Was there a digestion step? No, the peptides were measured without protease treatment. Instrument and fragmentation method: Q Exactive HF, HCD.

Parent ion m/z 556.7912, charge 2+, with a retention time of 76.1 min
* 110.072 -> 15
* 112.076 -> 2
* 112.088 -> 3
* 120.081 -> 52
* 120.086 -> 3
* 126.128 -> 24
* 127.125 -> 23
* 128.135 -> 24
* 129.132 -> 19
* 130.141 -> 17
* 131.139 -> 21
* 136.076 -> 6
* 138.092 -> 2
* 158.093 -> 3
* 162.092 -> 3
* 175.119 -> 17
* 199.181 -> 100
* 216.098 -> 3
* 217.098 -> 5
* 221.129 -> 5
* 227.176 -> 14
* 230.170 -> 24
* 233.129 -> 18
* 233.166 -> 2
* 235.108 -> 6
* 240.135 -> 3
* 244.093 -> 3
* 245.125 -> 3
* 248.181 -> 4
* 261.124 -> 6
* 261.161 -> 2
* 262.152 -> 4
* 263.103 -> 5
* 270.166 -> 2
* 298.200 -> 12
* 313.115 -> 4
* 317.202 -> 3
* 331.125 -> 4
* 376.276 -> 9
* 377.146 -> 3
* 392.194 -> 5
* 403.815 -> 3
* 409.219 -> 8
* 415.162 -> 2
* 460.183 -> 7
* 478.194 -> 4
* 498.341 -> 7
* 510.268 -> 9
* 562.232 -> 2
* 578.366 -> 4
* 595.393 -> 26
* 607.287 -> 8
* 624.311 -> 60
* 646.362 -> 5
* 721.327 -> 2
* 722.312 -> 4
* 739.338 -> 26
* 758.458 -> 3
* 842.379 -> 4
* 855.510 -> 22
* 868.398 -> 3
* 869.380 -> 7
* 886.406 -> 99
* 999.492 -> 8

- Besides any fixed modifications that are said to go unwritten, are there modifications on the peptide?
  No, there is none to report.

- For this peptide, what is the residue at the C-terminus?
  Arginine, written R.

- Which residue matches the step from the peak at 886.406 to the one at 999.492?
  The two peaks differ by 113.086; this matches leucine or isoleucine (L/I), residue mass 113.084.

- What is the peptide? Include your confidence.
  LIFDNTFSR, probability 99%

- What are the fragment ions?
  112.088 = imm(R-NH3), 120.081 = imm(F), 158.093 = y1-NH3, 175.119 = y1, 199.181 = a2, 216.098 = internal-NT, 217.098 = internal-FS-H2O, 227.176 = b2, 233.166 = internal-IF-CO, 235.108 = internal-FS, 245.125 = y2-NH3, 261.161 = internal-IF, 262.152 = y2, 263.103 = internal-FD, 313.115 = internal-DNT-H2O, 331.125 = internal-DNT, 377.146 = internal-FDN, 392.194 = y3-NH3, 409.219 = y3, 478.194 = internal-FDNT, 510.268 = y4, 607.287 = y5-NH3, 624.311 = y5, 721.327 = y6-H2O, 722.312 = y6-NH3, 739.338 = y6, 868.398 = y7-H2O, 869.380 = y7-NH3, 886.406 = y7, 999.492 = y8

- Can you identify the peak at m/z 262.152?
  Ion: y2. m/z: 262.152. Corresponds to the last 2 residues (SR), charge 1+.

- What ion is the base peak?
  m/z 199.181 is a2: the first 2 residues (LI), charge 1+, minus CO.